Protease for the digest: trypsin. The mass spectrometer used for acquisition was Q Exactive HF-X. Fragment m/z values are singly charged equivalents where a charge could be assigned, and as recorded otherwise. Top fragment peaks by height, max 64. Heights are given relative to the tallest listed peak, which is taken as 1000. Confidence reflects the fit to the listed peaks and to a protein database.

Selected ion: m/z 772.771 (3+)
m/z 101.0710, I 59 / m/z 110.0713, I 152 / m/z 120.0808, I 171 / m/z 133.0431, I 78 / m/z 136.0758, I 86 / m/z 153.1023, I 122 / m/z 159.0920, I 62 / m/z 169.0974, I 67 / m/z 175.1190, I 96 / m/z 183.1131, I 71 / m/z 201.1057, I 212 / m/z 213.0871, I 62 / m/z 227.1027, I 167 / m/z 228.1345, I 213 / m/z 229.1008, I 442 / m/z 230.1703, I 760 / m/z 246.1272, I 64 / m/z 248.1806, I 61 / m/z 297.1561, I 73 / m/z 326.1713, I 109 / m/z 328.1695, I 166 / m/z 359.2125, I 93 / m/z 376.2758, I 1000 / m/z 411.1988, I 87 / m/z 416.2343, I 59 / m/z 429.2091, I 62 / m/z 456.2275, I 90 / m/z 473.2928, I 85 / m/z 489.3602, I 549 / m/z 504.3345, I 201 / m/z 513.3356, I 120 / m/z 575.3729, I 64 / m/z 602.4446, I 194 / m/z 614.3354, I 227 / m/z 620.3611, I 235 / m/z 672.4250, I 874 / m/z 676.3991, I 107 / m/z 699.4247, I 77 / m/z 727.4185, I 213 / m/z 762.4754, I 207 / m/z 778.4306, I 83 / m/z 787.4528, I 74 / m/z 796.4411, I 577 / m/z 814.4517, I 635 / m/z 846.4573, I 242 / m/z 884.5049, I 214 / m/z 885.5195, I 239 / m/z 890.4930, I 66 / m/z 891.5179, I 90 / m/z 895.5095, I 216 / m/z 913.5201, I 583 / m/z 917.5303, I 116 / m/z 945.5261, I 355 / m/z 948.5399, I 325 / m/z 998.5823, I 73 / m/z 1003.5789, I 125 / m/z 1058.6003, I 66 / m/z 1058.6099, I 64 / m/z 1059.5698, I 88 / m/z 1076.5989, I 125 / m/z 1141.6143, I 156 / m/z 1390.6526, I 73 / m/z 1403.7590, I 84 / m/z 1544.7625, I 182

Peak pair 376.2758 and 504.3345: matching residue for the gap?
The interval measures 128.0587 and matches glutamine (Q), residue mass 128.0586.

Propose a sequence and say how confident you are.
DK[+229.1629]FPEVIINFPDPAQK[+229.1629]
Estimated probability: 99%
Other possibilities: none

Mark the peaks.
376.2758 = y1, 672.4250 = y4, 230.1703 = tag ion, 945.5261 = b6, 846.4573 = b5, 620.3611 = b3, 884.5049 = y6, 727.4185 = y11-NH3(2+), 504.3345 = y2, 120.0808 = F immonium, 917.5303 = a6, 326.1713 = internal PEV, 359.2125 = b4(2+), 473.2928 = b2, 787.4528 = y5, 297.1561 = internal PAQ, 1058.6099 = b7, 575.3729 = y3, 101.0710 = Q immonium

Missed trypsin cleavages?
missed=1; after K2.

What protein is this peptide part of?
Vigilin (HDLBP, Q00341), residues 535 to 550.

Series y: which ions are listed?
y1, y2, y3, y4, y5 and y6.

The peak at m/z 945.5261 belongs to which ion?
The signal at m/z 945.5261 is annotated b6: the first 6 residues (DKFPEV), charge 1+.